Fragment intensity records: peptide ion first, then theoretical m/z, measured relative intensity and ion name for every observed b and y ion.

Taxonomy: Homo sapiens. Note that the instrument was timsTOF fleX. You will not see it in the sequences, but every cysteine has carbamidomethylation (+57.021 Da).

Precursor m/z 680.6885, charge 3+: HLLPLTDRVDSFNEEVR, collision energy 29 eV
883.9390 = 100.0 b15^2
951.9996 = 77.0 y16^2
274.1874 = 63.2 y2
895.4576 = 57.5 y15^2
838.9155 = 35.6 y14^2
880.4159 = 27.6 y7

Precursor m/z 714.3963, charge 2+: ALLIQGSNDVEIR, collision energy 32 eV
631.3409 = 100.0 y5
889.4374 = 94.2 y8
1017.4960 = 92.8 y9
298.2125 = 78.3 b3
832.4159 = 62.3 y7
411.2966 = 50.7 b4

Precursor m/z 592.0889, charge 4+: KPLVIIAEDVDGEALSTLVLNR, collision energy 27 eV
614.3984 = 100.0 y5
501.3144 = 98.6 y4
979.5823 = 97.2 b9
715.4461 = 91.5 y6
802.4781 = 90.8 y7
551.3915 = 73.8 b5
690.3745 = 66.7 b13^2
664.4756 = 66.0 b6
986.5993 = 63.1 y9
915.5622 = 60.3 y8
438.3075 = 58.2 b4
539.8290 = 51.1 b10^2
625.8531 = 49.6 b12^2
1078.6506 = 46.1 b10
644.3488 = 45.4 y12^2
725.8930 = 44.0 b14^2
782.4351 = 40.4 b15^2
735.5127 = 39.0 b7
825.9510 = 39.0 b16^2
332.7415 = 37.6 b6^2
1379.7417 = 35.4 b13
402.2459 = 33.3 y3
597.3425 = 31.9 b11^2
289.1619 = 30.5 y2
432.7813 = 29.1 b8^2
1287.6903 = 24.1 y12
1450.7788 = 24.1 b14
864.5553 = 20.6 b8
1115.6418 = 17.0 y10
1250.6991 = 17.0 b12
490.2948 = 14.9 b9^2
1193.6776 = 9.2 b11

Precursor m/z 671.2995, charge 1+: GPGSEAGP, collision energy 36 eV
556.2361 = 100.0 b7
499.2147 = 80.5 b6
428.1776 = 79.2 b5
614.2780 = 70.8 y7
244.1292 = 61.0 y3

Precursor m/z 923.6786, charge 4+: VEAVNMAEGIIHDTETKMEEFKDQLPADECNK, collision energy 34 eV
300.1554 = 100.0 b3
861.8856 = 68.1 y14^2
1114.5142 = 66.4 b20^2
833.3458 = 50.4 y7
1339.6073 = 48.7 y22^2
644.3073 = 40.3 b6
732.8430 = 39.5 y12^2
550.2289 = 21.9 y4
844.3869 = 20.2 b8

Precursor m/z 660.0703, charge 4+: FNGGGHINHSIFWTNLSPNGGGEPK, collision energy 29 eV
755.3682 = 100.0 y8
378.1878 = 86.2 y8^2
841.8948 = 63.3 b15^2
641.3098 = 62.4 b12^2
421.7038 = 48.2 y9^2
683.3260 = 39.5 b7
658.3155 = 38.1 y7
784.8733 = 35.3 b14^2
842.4003 = 35.3 y9
399.1881 = 31.2 b8^2
430.2296 = 28.9 y4
570.2419 = 27.1 b6
478.2458 = 26.6 y10^2
898.4368 = 25.7 b16^2
797.3689 = 23.9 b8
1134.5439 = 23.4 b11
544.2726 = 22.9 y6
941.9528 = 19.7 b17^2
373.2082 = 19.3 y3
955.4843 = 19.3 y10
734.3495 = 18.3 b13^2
852.4230 = 18.3 y16^2
487.2511 = 17.0 y5
934.4278 = 11.9 b9
1188.5776 = 9.2 y23^2
1069.5272 = 4.6 y11

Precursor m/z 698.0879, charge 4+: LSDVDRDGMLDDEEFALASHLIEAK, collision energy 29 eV
495.2215 = 100.0 b9^2
900.9543 = 88.1 y16^2
666.7905 = 86.4 b12^2
609.2770 = 84.8 b11^2
526.8086 = 83.9 y10^2
844.4123 = 78.0 y15^2
491.2900 = 76.3 y9^2
551.7635 = 76.3 b10^2
434.7480 = 75.4 y8^2
664.8641 = 72.0 y12^2
530.2457 = 54.2 b5
795.8331 = 44.1 b14^2
1052.4988 = 44.1 y19^2
347.1925 = 39.0 y3
218.1499 = 36.5 y2
797.4516 = 36.5 y7
868.4887 = 36.5 y8
989.4357 = 33.1 b9
573.3607 = 28.8 y5
710.4196 = 28.0 y6
1102.5198 = 23.7 b10
1052.6099 = 21.2 y10
858.3952 = 18.6 b8
786.8989 = 9.3 y14^2
981.5728 = 8.5 y9
1199.6783 = 8.5 y11

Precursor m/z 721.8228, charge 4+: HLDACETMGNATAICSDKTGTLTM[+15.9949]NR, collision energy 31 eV
792.3795 = 100.0 y14^2
700.3188 = 87.6 y12^2
726.2875 = 69.1 b6
878.4218 = 59.8 y16^2
414.1713 = 51.6 b7^2
842.9033 = 51.6 y15^2
1117.9774 = 48.5 b21^2
600.7422 = 47.4 b11^2
958.3757 = 47.4 b8
537.2449 = 40.2 y4
963.9540 = 27.8 y18^2
597.2449 = 22.7 b5
827.3352 = 10.3 b7

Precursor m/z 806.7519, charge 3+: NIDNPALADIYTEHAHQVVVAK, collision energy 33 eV
981.5258 = 100.0 y18^2
747.9068 = 89.9 y13^2
1096.0608 = 78.4 y20^2
897.4809 = 69.0 y16^2
457.2041 = 51.1 b4
554.2569 = 47.5 b5
932.9995 = 46.8 y17^2
1038.5472 = 46.8 y19^2
343.1612 = 41.0 b3
515.3552 = 35.3 y5
738.3781 = 34.5 b7
840.9388 = 31.7 y15^2
809.4152 = 22.3 b8
1051.5187 = 20.9 b19^2
851.5098 = 15.1 y8
780.4727 = 6.5 y7

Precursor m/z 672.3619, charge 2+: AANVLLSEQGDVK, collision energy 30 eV
762.3629 = 100.0 y7
356.1928 = 81.1 b4
988.5309 = 81.1 y9
418.2296 = 50.0 y4
469.2769 = 44.0 b5
875.4469 = 41.4 y8
582.3610 = 38.8 b6
1197.6110 = 33.6 b12
675.3308 = 19.8 y6

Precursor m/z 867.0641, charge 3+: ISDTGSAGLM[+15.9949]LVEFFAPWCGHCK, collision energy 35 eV
632.2886 = 100.0 b7
501.2238 = 77.5 y4
417.1980 = 57.2 b4
331.1309 = 52.2 y5^2
1063.4865 = 49.3 y18^2
944.3865 = 47.1 y7
1227.0398 = 46.4 b22^2
825.8814 = 44.9 y13^2
661.2545 = 44.2 y5
984.4519 = 43.5 y16^2
769.3394 = 37.7 y12^2
1200.0345 = 36.2 y21^2
1243.5505 = 34.1 y22^2
802.3941 = 32.6 b9
474.2195 = 27.5 b5
444.2024 = 26.8 y3
316.1503 = 26.1 b3
561.2515 = 25.4 b6
1015.4236 = 20.3 y8
689.3101 = 18.1 b8
1309.5605 = 17.4 y10

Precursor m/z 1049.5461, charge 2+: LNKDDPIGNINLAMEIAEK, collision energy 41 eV
586.2831 = 100.0 b5
1080.5684 = 86.4 b10
1131.6078 = 81.8 y10
904.4808 = 63.6 y8
1245.6508 = 20.5 y11